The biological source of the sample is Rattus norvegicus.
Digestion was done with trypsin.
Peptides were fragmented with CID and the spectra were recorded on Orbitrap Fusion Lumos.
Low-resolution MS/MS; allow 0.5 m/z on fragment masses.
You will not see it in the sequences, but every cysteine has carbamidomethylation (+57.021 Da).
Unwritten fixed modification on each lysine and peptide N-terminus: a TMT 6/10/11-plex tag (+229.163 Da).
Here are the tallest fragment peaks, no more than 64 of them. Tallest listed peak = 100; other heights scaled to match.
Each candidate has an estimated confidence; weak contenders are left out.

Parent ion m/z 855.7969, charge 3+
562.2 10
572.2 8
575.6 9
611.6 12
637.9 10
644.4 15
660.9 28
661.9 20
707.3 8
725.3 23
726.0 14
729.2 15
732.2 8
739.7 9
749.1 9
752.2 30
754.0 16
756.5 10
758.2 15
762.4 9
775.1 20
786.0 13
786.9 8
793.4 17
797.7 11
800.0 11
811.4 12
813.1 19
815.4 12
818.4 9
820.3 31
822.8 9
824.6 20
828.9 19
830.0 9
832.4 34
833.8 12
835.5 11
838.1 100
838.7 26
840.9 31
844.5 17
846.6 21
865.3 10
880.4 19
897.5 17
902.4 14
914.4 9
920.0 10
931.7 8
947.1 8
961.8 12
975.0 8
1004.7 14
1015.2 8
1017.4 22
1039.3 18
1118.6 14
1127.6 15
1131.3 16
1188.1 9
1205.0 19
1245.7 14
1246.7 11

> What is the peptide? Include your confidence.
{"TFKEGEAVEVDEETAAILR": "99%"}

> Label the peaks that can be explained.
* 832.4 = b11++
* 660.9 = b8++
* 725.3 = b9++
* 1017.4 = y9
* 775.1 = b10++
* 644.4 = y6
* 1245.7 = y11
* 902.4 = y8
* 611.6 = b7++
* 961.8 = b13++
* 835.5 = b3
* 1246.7 = y11 iso1

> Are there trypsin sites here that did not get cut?
The number of missed sites is 1: after K3.

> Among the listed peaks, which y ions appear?
y6, y8, y9 and y11.